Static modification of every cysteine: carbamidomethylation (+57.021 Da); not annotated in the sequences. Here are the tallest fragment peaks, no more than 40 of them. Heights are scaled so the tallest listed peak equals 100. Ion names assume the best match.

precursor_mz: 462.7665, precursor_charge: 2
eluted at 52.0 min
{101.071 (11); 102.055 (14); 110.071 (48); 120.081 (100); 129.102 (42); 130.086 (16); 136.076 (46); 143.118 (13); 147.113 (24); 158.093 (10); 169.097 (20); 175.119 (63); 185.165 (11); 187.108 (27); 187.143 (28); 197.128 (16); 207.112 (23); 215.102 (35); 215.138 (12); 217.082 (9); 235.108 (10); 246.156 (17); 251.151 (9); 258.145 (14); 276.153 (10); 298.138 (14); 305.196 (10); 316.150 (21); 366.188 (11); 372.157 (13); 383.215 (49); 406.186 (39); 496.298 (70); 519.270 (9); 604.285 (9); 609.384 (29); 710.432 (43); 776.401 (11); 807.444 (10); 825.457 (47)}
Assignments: y1 +R at 175.12 | y2 +A at 246.16 | y3 +H at 383.22 | y4 +L at 496.30 | y5 +L at 609.38 | y5 2+ at 305.20 | y6 +T at 710.43 | y7 +D at 825.46 | b2 +VD at 215.10 | b3 +T at 316.15 | y1-NH3 at 158.09 | y3-NH3 at 366.19 | y7-H2O at 807.44 | b3-H2O at 298.14 | a2 at 187.11 | int(TL-CO) at 187.14 | int(TL-H2O) at 197.13 | int(TL) at 215.14 | int(DT) at 217.08 | int(LH) at 251.15 | H immonium at 110.07
Best hit: VDTLLHAR (99%)
Modified residues: none
Theoretical neutral mass: 923.5189 Da
Backbone bonds with an ion: 7 of 7
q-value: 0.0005
Protein: ABC superfamily transporter subunit (Periplasmic-binding component) (yejA, Q1LLF1)
Termini: one end was not made by the enzyme
Residues whose order the peaks leave open: none

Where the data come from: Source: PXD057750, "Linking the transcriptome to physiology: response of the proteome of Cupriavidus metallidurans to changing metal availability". The sample is from Cupriavidus metallidurans CH34. Digestion: trypsin. Instrument used: Orbitrap Exploris 480. Fragmentation used: HCD.